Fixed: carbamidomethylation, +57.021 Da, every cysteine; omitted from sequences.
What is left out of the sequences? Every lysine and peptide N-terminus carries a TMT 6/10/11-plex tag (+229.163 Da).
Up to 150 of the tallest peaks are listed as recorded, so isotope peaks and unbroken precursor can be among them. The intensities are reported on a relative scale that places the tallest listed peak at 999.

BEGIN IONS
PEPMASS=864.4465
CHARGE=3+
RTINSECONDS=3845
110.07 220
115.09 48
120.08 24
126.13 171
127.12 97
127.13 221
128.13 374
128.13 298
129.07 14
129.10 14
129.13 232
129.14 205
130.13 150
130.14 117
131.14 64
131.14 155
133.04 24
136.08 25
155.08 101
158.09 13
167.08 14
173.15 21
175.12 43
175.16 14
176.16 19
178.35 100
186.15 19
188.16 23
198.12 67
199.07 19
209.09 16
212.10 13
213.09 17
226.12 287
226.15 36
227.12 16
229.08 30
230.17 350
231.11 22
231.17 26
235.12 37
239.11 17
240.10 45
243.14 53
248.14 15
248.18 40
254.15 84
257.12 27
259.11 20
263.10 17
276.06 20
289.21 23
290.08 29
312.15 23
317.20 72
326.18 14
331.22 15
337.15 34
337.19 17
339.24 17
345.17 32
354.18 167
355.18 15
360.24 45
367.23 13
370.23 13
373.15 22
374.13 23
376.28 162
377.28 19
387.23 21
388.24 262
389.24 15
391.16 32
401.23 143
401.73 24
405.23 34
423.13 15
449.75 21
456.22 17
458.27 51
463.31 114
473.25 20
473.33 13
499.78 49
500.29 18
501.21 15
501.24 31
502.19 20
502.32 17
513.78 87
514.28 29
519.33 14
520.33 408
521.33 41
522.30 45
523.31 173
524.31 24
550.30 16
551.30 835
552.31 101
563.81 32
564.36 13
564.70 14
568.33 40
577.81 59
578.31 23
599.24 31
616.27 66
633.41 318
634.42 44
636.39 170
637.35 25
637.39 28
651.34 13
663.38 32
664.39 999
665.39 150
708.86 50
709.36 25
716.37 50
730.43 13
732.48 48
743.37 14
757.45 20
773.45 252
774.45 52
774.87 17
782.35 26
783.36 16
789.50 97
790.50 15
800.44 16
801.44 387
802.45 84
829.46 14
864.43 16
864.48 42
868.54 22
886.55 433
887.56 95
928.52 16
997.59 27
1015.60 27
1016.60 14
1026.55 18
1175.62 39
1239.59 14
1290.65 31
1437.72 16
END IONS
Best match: SAYLHPQQFDCEPGVLGSK (prob. 0.99)
Mods: only the fixed ones
Elemental formula: C110[13C]8H181N27[15N]2O34S
Mass error: -3.0 ppm
Matched intensity: 86%
Cleavages seen: 18 of 18
Taxon: Homo sapiens
Neutral mass: 2590.318 Da
Stretches of unproven order: none
What each peak is: imm(H) at 110.07 | imm(F) at 120.08 | reporter at 126.13 | reporter at 127.12 | reporter at 127.13 | reporter at 128.13 | reporter at 128.13 | reporter at 129.13 | reporter at 129.14 | reporter at 130.13 | reporter at 130.14 | reporter at 131.14 | reporter at 131.14 | imm(C(cam)) at 133.04 | imm(Y) at 136.08 | int. PG at 155.08 | int. PQ-CO at 198.12 | int. PQ at 226.12 | int. PQ isotope at 227.12 | intact tag at 230.17 | intact tag isotope at 231.17 | int. HP at 235.12 | int. PGV at 254.15 | int. QQ at 257.12 | int. FD at 263.10 | int. DC at 276.06 | a1 at 289.21 | int. CE at 290.08 | b1 at 317.20 | int. PQQ at 354.18 | int. PQQ isotope at 355.18 | a2 at 360.24 | int. PGVL at 367.23 | b2-H2O at 370.23 | y1 at 376.28 | y1 isotope at 377.28 | b2 at 388.24 | b2 isotope at 389.24 | int. QFD at 391.16 | b5²⁺ at 401.23 | b5²⁺ isotope at 401.73 | int. FDC at 423.13 | b6²⁺ at 449.75 | y2 at 463.31 | y8-NH3²⁺ at 499.78 | y8-NH3²⁺ isotope at 500.29 | int. PQQF at 501.24 | y3-H2O at 502.32 | b7²⁺ at 513.78 | b7²⁺ isotope at 514.28 | y3 at 520.33 | y3 isotope at 521.33 | a3 at 523.31 | a3 isotope at 524.31 | b3 at 551.30 | b3 isotope at 552.31 | b8²⁺ at 577.81 | b8²⁺ isotope at 578.31 | int. PQQFD at 616.27 | y4 at 633.41 | y4 isotope at 634.42 | a4 at 636.39 | a4 isotope at 637.39 | b9²⁺ at 651.34 | b4 at 664.39 | b4 isotope at 665.39 | b10²⁺ at 708.86 | b10²⁺ isotope at 709.36 | y5 at 732.48 | a5 at 773.45 | a5 isotope at 774.45 | y12-NH3²⁺ at 774.87 | y6 at 789.50 | y6 isotope at 790.50 | b5 at 801.44 | b5 isotope at 802.45 | y7-H2O at 868.54 | y7 at 886.55 | y7 isotope at 887.56 | y8-H2O at 997.59 | y8 at 1015.60 | y8 isotope at 1016.60 | b7 at 1026.55 | y9 at 1175.62 | y10 at 1290.65 | y11 at 1437.72

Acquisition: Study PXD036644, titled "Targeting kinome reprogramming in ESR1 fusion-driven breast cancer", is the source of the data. Species listed for the study: Homo sapiens and Mus musculus. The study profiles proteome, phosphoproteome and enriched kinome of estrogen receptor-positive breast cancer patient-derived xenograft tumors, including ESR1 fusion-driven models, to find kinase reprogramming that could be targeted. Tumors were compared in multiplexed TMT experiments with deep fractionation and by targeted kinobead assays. Sample conditions: material: patient-derived xenograft tumor; clinical group: ER-positive breast cancer; fraction: 04. enzyme=trypsin. Run on LTQ Orbitrap, fragmented with HCD.